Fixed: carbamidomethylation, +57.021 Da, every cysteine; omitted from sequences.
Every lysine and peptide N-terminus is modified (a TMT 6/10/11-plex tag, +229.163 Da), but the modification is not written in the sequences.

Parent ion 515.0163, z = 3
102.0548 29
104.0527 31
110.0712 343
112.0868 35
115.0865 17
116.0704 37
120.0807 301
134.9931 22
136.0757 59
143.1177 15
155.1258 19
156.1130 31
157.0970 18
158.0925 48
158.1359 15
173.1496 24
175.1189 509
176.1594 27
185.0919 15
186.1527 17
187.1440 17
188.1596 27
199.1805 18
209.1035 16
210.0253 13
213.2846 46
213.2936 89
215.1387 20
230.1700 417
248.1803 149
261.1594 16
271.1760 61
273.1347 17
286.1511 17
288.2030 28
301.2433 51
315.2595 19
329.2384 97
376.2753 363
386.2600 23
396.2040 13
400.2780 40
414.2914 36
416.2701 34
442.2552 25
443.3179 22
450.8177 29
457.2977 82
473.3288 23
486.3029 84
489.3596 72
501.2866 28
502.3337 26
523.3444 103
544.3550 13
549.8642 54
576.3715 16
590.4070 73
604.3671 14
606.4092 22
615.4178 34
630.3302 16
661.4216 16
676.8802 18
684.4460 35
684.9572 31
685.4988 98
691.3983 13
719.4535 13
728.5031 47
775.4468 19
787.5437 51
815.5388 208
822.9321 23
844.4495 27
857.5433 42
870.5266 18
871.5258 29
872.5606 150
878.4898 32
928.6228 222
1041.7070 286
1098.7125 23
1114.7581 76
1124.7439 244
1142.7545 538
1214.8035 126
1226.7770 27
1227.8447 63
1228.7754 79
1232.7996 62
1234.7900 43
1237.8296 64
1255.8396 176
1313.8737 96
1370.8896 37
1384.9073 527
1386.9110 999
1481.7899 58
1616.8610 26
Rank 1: VKELLTLIR
Chance of being right: 0.99
Modified residues: only the fixed ones | Molecular formula: C66[13C]8H133N15[15N]2O17 | Calculated monoisotopic mass: 1542.0274 Da | Intensity explained: 40% | Bond coverage: 8 of 8 | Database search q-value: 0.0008 | Protein: Peroxisomal acyl-coenzyme A oxidase 1 (ACOX1, Q15067) | Location: 592-600 | Observed mass: 1542.027 Da | Order taken from the database: none
Fragment ions: y1 (175.1189), y2 (288.2030), y4 (502.3337), y5 (615.4178), y6 (728.5031), y7 (857.5433), y8 (1214.8035), b1 (329.2384), b3 (815.5388), b4 (928.6228), b5 (1041.7070), b6 (1142.7545), b7 (1255.8396), y1-17 (158.0925), y2-17 (271.1760), b6-18 (1124.7439), b7-18 (1237.8296), a1 (301.2433), a3 (787.5437), a6 (1114.7581), a7 (1227.8447), E immonium (102.0548), R-17 immonium (112.0868), tag ion (230.1700)

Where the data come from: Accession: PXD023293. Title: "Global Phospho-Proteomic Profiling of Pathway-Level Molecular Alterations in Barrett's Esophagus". The analysed material came from Homo sapiens. Experimental condition: material: esophageal biopsy; multiplexed: Barrett's esophagus, paired adjacent normal and non-Barrett's control biopsies. Enzyme used for proteolysis: trypsin. The instrument in this experiment was Q Exactive HF-X. Processing: isotope clusters collapsed and converted to charge 1; other peaks left as measured.